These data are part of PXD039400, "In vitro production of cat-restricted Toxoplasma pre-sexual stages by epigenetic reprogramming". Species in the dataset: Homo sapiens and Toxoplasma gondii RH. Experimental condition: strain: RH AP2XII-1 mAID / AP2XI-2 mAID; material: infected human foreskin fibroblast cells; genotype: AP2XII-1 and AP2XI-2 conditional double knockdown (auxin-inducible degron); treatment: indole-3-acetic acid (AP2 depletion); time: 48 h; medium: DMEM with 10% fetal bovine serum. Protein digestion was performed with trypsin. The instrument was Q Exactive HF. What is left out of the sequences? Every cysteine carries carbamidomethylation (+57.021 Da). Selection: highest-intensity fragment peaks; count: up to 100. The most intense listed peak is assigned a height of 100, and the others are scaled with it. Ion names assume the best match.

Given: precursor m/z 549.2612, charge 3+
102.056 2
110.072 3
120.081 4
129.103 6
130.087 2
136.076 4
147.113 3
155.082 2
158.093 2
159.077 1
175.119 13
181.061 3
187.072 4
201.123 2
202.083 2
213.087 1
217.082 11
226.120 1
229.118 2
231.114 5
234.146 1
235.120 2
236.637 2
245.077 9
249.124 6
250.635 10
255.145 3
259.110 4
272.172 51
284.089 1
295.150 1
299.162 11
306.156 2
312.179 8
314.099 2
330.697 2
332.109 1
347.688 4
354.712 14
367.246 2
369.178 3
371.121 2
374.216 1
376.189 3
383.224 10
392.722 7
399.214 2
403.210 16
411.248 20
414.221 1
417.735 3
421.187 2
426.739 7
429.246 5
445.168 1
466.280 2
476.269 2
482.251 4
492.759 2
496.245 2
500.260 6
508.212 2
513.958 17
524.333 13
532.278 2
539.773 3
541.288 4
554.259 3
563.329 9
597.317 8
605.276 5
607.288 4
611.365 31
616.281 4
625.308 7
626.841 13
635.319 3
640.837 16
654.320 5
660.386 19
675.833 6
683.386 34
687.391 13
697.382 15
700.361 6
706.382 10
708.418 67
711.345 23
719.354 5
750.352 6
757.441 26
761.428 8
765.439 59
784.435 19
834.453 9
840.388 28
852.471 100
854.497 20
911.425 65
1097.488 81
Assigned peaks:
y1+ 175.119
y2+ 312.179
y3+ 411.248
y4+ 524.333
y5+ 611.365
y6+ 708.418
y6++ 354.712
y7+ 765.439
y7++ 383.224
y8+ 852.471
y8++ 426.739
y1-NH3+ 158.093
y2-NH3+ 295.150
y7-H2O++ 374.216
y8-H2O+ 834.453
y8-H2O++ 417.735
y9-H2O++ 482.251
y10-H2O++ 539.773
b3-H2O+ 369.178
internal DES-H2O 314.099
internal DES 332.109
imm E 102.056
imm H 110.072
imm Y 136.076
Assignment: KEEYDESGPSIVHR, probable
Formula: C70H108N20O26 | Monoisotopic mass: 1644.7744 Da | Explained intensity: 35% | Cleavages seen: 8 of 13 | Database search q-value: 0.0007 | Species: Toxoplasma gondii | Neutral mass: 1644.762 Da | Order not fixed by the main ion series: K1-E6